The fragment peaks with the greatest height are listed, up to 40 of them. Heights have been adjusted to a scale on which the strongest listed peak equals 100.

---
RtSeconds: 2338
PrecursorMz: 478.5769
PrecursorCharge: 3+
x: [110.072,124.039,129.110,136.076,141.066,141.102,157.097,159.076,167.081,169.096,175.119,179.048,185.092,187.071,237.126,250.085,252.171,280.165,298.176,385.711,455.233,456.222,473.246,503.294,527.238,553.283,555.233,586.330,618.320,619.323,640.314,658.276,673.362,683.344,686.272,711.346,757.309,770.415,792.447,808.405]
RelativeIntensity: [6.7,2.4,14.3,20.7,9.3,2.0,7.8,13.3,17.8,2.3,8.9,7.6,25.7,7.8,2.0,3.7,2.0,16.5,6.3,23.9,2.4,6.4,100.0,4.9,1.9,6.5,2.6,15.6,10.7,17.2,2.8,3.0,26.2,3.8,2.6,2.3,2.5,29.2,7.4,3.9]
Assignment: PSSSPGIPASPGSHR [strong, 90%]
Elemental formula: C60H96N20O21
Precursor mass error: +2.1 ppm
Explained intensity: 18%
Cleavages seen: 6 of 14
Protein's organism: Homo sapiens
Explained peaks: 110.072 immonium H | 157.097 a2 | 167.081 b2-H2O | 175.119 y1 | 185.092 b2 | 553.283 y5 | 640.314 y6 | 711.346 y7 | 808.405 y8

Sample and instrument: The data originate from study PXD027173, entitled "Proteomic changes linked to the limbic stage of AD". Taxonomy: Homo sapiens. Experimental condition: material: brain tissue, entorhinal cortex; clinical group: Alzheimer's disease (Braak stage III-IV); extract: NAS-d3 chemical acetylation, unenriched peptides (global proteome and acetylome). The digest was prepared with trypsin. Peptides were fragmented with HCD and the spectra were recorded on Q Exactive HF.